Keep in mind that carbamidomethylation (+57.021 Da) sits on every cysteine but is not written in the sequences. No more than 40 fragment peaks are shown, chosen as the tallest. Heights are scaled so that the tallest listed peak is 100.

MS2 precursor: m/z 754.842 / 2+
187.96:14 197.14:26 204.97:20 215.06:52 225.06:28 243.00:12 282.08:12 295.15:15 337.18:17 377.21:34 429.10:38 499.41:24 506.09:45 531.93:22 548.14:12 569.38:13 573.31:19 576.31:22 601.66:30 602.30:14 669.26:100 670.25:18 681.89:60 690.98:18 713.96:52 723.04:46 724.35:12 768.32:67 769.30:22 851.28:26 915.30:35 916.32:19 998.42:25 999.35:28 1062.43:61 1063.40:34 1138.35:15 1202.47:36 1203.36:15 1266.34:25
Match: EIGM(+15.99)FM(+15.99)VYETTR [0.99]
Mods: oxidation on M4 and oxidation on M6 | Share of listed intensity explained: 54% | Bond coverage: 7 of 11 | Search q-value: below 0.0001 | Source protein: Uracil phosphoribosyltransferase (upp, D6GS77) | Species: Filifactor alocis
Peak assignments:
ion	m/z
y5	669.26
y6	768.32
y8	1062.43
a2	215.06
y4	506.09
b4-H2O	429.10
y7	915.30
y8 M+1	1063.40
y3	377.21
b2-H2O	225.06
y10	1266.34
y8^2	531.93
y6 M+1	769.30
b5-H2O	576.31
y7 M+1	916.32
y5 M+1	670.25
b2	243.00
b3-H2O	282.08

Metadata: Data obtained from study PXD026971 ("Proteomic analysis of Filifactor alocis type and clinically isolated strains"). The sample was taken from Filifactor alocis. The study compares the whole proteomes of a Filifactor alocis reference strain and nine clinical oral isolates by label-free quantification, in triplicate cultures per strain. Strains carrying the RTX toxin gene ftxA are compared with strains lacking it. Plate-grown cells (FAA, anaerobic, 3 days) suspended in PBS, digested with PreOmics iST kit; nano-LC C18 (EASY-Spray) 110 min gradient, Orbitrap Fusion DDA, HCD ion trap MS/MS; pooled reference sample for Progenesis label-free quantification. Proteolysis: trypsin. Run on Orbitrap Fusion, fragmented with HCD. The fragment scans are low resolution (about ±0.5 m/z).